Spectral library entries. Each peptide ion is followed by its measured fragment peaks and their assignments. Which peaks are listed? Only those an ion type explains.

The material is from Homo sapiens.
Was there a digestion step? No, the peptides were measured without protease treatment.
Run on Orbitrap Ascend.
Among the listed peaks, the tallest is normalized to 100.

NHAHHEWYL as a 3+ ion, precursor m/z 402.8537
<peaks>
MZ 110.07 INT 24 <immonium H>
MZ 132.10 INT 19 <y1>
MZ 136.08 INT 44 <immonium Y>
MZ 159.09 INT 36 <immonium W>
MZ 209.10 INT 3 <internal HA>
MZ 235.08 INT 20 <b2-NH3>
MZ 252.11 INT 26 <b2>
MZ 267.11 INT 6 <internal HE>
MZ 275.13 INT 6 <internal HH>
MZ 295.17 INT 3 <y2>
MZ 299.14 INT 12 <b5++>
MZ 305.13 INT 5 <b3-H2O>
MZ 306.12 INT 3 <b3-NH3>
MZ 323.15 INT 8 <b3>
MZ 346.16 INT 4 <internal HAH>
MZ 432.21 INT 5 <a4>
MZ 448.18 INT 5 <b7-NH3++>
MZ 460.21 INT 18 <b4>
MZ 475.21 INT 6 <internal AHHE>
MZ 569.27 INT 8 <a5>
MZ 580.24 INT 4 <b5-NH3>
MZ 597.27 INT 13 <b5>
MZ 698.32 INT 14 <a6>
MZ 709.28 INT 18 <b6-NH3>
MZ 726.31 INT 100 <b6>
MZ 884.39 INT 21 <a7>
MZ 912.39 INT 36 <b7>
</peaks>
Estimated confidence: very high

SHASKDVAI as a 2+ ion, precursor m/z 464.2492
<peaks>
MZ 110.07 INT 69 <immonium H>
MZ 132.10 INT 13 <y1>
MZ 197.10 INT 20 <a2>
MZ 203.14 INT 20 <y2>
MZ 225.10 INT 100 <b2>
MZ 296.14 INT 18 <b3>
MZ 313.65 INT 10 <b6++>
MZ 363.18 INT 11 <b7++>
MZ 608.28 INT 13 <b6-H2O>
MZ 626.29 INT 16 <b6>
MZ 703.40 INT 49 <y7>
MZ 725.36 INT 24 <b7>
MZ 796.39 INT 60 <b8>
</peaks>
Estimated confidence: very high